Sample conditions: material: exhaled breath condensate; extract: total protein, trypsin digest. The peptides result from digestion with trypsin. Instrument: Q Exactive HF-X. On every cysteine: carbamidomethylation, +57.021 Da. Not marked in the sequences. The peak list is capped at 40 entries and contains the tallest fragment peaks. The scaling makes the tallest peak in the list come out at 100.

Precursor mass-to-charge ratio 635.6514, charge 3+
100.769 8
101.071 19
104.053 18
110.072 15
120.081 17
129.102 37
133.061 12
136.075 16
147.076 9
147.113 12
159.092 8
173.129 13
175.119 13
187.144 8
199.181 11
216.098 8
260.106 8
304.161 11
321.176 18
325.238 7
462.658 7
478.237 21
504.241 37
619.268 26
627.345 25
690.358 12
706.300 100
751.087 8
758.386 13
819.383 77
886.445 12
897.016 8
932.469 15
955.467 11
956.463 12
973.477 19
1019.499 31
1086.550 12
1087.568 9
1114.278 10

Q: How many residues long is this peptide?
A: 16 residues long.

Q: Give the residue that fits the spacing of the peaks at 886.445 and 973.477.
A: Difference 87.032, in line with serine (S) (residue mass 87.032).

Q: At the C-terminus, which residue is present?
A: R (arginine).

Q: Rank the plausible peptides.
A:
1. KQIEQMQSLISDAEER (prob. 0.99)

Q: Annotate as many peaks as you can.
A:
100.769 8 n/a
101.071 19 Q immonium
104.053 18 M immonium
110.072 15 n/a
120.081 17 b(2)-H2O++
129.102 37 n/a
133.061 12 n/a
136.075 16 n/a
147.076 9 n/a
147.113 12 n/a
159.092 8 n/a
173.129 13 n/a
175.119 13 y(1)
187.144 8 n/a
199.181 11 n/a
216.098 8 internal QS
260.106 8 internal QM
304.161 11 y(2)
321.176 18 n/a
325.238 7 n/a
462.658 7 n/a
478.237 21 b(8)-H2O++
504.241 37 y(4)
619.268 26 y(5)
627.345 25 b(5)
690.358 12 n/a
706.300 100 y(6)
751.087 8 n/a
758.386 13 b(6)
819.383 77 y(7)
886.445 12 b(7)
897.016 8 n/a
932.469 15 y(8)
955.467 11 b(8)-H2O
956.463 12 b(8)-H2O iso1
973.477 19 b(8)
1019.499 31 y(9)
1086.550 12 n/a
1087.568 9 n/a
1114.278 10 n/a